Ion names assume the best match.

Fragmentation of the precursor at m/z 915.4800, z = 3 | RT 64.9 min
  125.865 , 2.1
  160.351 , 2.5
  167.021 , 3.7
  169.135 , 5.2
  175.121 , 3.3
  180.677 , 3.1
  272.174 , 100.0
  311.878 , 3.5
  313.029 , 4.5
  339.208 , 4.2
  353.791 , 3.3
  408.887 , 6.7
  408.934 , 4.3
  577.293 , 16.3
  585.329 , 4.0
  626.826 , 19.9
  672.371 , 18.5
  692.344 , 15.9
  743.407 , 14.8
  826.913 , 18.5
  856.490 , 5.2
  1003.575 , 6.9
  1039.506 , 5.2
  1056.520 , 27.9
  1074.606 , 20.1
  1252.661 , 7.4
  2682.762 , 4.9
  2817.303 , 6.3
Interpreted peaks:
- y1, 175.121
- y2, 272.174
- b3, 339.208
- y5, 585.329
- y6, 672.371
- y7, 743.407
- y8, 856.490
- y9, 1003.575
- b10-NH3, 1039.506
- b10, 1056.520
- y10, 1074.606
- b12, 1252.661
Peptide call: QPIPFSQSGNPVMSTVAFLASVVDPR, highly likely
Modified residues: none | Molecular formula: C123H194N32O37S | Theoretical neutral mass: 2743.4003 Da | Precursor mass error: +6.5 ppm | Intensity explained: 64% | Observed mass: 2743.418 Da | Order not shown by the fragments: Q1-I3, P4-N10, P11-V12, M13-V16, V22-D24

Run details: This sample is of Homo sapiens origin. How were the ions fragmented? By HCD.